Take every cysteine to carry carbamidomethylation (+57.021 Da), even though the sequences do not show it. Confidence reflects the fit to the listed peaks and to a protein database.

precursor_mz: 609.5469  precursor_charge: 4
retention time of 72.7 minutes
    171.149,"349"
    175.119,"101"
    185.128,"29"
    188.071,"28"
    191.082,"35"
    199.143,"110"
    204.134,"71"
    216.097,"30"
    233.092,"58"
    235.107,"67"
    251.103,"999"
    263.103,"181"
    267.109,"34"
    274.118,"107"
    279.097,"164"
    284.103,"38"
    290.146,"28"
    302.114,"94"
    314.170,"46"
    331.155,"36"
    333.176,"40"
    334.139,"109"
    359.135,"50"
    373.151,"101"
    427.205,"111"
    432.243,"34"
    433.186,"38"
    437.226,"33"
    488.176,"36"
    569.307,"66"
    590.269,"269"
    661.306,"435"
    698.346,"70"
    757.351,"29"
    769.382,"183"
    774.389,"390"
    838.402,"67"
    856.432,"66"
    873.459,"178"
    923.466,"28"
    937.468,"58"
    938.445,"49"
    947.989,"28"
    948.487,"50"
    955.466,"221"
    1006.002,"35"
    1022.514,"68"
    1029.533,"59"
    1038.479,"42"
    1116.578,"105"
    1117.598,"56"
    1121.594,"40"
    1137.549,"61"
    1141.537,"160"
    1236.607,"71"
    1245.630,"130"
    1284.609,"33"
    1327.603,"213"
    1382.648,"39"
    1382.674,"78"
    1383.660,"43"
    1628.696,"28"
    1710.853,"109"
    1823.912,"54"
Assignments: 175.119: y1+ +R, 290.146: y2+ +D, 427.205: y3+ +H, 590.269: y4+ +Y, 661.306: y5+ +A, 331.155: y5++, 774.389: y6+ +L, 873.459: y7+ +V, 437.226: y7++, 1029.533: y9+ +GV, 1116.578: y10+ +S, 1245.630: y11+ +E, 1382.674: y12+ +H, 1710.853: y15+ +SQL, 1823.912: y16+ +L, 947.989: y17++ +A, 279.097: b2+ +DY, 923.466: b17++, 757.351: y6-NH3+, 856.432: y7-NH3+, 251.103: a2+, 171.149: internal-VV-CO, 185.128: internal-AL, 199.143: internal-VV, 216.097: internal-SQ, 235.107: internal-AY, 263.103: internal-FD, 267.109: internal-HE, 334.139: internal-FDA, 948.487: y17++ M+1
Candidates, best first:
1. DYFDALSQLHESGVVLAYHDR (confidence 99%)
Monoisotopic mass: 2434.1553 Da
Error: +1.3 ppm
Cleavages seen: 15 of 20
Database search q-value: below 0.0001
Source protein: Phosphoribosylformylglycinamidine synthase (SMACR_03769, A0A8S8ZIR4)
Observed mass: 2434.158 Da
Order not shown by the fragments: D1-Y2, F3-D4, S7-L9, G13-V14

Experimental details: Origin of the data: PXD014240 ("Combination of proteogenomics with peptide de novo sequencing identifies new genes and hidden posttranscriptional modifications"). Biological source: Sordaria macrospora. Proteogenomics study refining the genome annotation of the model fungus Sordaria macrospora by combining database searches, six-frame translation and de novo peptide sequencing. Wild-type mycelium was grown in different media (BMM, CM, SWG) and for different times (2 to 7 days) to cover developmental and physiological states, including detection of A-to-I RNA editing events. Recorded for this sample: strain: R19027 (wild type); genotype: wild type; genome: PRJNA391581; material: mycelium; time: 7 days; medium: BMM liquid medium; method: trypsin digestion, pH 8. The proteins were cleaved with trypsin.